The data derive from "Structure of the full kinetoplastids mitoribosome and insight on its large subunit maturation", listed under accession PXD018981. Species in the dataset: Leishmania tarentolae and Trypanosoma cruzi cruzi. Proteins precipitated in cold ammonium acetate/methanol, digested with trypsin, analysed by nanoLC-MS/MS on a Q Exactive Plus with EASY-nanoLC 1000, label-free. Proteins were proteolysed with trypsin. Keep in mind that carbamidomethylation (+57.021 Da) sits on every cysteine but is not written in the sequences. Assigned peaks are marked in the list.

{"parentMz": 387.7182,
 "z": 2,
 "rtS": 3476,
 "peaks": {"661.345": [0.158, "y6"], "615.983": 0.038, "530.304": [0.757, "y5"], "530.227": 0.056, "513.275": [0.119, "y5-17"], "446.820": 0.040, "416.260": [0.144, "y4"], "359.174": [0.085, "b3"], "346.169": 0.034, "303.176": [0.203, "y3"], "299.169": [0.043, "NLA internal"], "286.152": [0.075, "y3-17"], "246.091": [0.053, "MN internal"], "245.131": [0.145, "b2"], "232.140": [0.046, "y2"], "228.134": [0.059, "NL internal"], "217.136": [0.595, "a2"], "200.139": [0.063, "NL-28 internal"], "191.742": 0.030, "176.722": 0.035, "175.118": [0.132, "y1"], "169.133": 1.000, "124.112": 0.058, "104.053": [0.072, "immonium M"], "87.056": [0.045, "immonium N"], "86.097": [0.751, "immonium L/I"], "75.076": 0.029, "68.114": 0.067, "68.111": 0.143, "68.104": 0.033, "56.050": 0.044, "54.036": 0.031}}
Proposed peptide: LMNLAGR
Confidence in the match: confident
Precursor error: +0.1 ppm | Bonds covered: 6 of 6 | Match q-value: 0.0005 | Precursor neutral mass: 773.422 Da